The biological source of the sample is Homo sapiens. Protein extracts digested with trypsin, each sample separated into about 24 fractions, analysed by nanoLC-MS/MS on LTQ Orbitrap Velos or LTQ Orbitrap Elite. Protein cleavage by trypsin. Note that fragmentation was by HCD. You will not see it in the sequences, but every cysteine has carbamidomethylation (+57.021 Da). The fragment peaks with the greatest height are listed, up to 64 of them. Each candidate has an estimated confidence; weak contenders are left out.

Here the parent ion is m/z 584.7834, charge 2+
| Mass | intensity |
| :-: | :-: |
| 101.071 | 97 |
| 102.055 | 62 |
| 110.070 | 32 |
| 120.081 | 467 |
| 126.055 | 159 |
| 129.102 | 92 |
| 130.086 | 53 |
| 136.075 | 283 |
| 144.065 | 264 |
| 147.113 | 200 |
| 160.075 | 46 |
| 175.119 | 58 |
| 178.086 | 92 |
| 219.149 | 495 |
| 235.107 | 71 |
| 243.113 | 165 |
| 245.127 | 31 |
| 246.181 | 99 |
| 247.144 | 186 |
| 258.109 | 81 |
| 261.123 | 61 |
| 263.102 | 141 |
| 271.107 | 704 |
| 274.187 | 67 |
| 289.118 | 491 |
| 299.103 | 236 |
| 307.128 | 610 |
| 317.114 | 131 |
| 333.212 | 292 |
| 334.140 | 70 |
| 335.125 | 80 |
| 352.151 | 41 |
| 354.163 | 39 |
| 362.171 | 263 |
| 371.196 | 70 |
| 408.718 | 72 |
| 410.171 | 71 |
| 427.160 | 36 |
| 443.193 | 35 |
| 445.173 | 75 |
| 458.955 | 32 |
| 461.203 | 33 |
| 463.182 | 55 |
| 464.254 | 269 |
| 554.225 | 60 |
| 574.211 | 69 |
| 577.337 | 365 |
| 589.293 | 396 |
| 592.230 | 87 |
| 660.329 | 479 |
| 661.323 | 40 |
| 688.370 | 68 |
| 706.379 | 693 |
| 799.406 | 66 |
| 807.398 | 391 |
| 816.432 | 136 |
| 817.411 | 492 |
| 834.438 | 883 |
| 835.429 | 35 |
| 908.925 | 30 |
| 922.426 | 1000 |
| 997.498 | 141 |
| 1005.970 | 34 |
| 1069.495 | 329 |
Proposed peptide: (+42.01)-EYQELMSVK - 0.99
Modifications: acetylation on the N-terminus
Chemical formula: C51H81N11O18S
Precursor error: +3.5 ppm
Matched intensity: 45%
Bond coverage: 8 of 8
Precursor neutral mass: 1167.552 Da
Stretches of unproven order: none
Matched peaks: {"147.11": "y1 +K", "246.18": "y2 +V", "333.21": "y3 +S", "464.25": "y4 +M", "577.34": "y5 +L", "706.38": "y6 +E", "834.44": "y7 +Q", "997.50": "y8 +Y", "335.13": "b2 +(+42.01)-EY", "463.18": "b3 +Q", "592.23": "b4 +E", "129.10": "y1-18", "130.09": "y1-17", "688.37": "y6-18", "816.43": "y7-18", "817.41": "y7-17", "408.72": "y7-18^2", "317.11": "b2-18", "445.17": "b3-18", "574.21": "b4-18", "144.07": "a1", "307.13": "a2", "258.11": "int QE", "461.20": "int ELMS", "101.07": "immonium Q", "102.06": "immonium E", "136.08": "immonium Y"}